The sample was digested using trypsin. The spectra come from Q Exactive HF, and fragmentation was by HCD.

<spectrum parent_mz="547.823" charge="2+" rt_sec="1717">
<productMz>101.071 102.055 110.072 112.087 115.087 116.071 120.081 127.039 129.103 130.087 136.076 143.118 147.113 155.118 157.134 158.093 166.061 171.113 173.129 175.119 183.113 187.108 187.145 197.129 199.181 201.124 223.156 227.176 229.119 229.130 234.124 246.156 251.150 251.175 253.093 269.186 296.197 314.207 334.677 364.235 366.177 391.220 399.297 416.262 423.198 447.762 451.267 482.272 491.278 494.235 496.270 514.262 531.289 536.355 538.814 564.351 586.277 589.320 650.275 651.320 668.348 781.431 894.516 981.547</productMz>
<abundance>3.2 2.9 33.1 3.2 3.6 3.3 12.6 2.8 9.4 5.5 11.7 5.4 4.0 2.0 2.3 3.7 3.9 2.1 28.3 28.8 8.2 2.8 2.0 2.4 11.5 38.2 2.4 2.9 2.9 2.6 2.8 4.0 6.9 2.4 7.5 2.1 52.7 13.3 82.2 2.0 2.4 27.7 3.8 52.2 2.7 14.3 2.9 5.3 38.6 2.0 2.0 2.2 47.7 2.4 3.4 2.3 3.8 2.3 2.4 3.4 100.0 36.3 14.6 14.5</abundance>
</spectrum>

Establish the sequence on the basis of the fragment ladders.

Precursor m/z 547.823 at 2+ works out to 1093.631 Da neutral mass.

y series read C-terminus first; origin at water plus a proton (19.018):
y1 175.119: +156.101 = R
y2 246.156: +71.037 = A
y4 416.262: +170.106 = tentatively A + V, or G + L/I, order unknown
y5 531.289: +115.027 = D
y6 668.348: +137.059 = H
y7 781.431: +113.083 = L/I
y8 894.516: +113.085 = L/I
y9 981.547: +87.031 = S
The whole peptide (MH+) lies 113.09 above the last y ion, matching L/I

Stepping through the b ions from the N-terminus, beginning from a proton (1.007):
b2 201.124: +200.117 = tentatively L/I + S, or T + V, order unknown
b3 314.207: +113.083 = L/I
b5 564.351: +250.144 = tentatively H + L/I, order unknown

Partial sequence: LSLLHD(170.106 Da)AR. Leu and Ile weigh the same, so both are written L.

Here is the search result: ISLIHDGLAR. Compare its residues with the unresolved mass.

GL weighs 170.106, for the gap of 170.106.
The peptide's calculated mass is 1093.624 Da.

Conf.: very high, 99%
Ion assignments: 110.072: Imm-H, 112.087: Imm-R-17, 143.118: int. GL-28, 158.093: y1-17, 171.113: int. GL, 173.129: a2, 175.119: y1, 183.113: b2-18, 199.181: int. LI-28, 201.124: b2, 223.156: int. IH-28, 227.176: int. LI, 229.130: y2-17, 246.156: y2, 251.150: int. IH, 253.093: int. HD, 296.197: b3-18, 314.207: b3, 334.677: y6^2, 364.235: int. LIH, 366.177: int. IHD, 391.220: y7^2, 416.262: y4, 423.198: int. IHDG, 447.762: y8^2, 451.267: int. SLIH, 482.272: y9-18^2, 491.278: y9^2, 514.262: y5-17, 531.289: y5, 536.355: a5, 538.814: p-18^2, 564.351: b5, 651.320: y6-17, 668.348: y6, 781.431: y7, 894.516: y8, 981.547: y9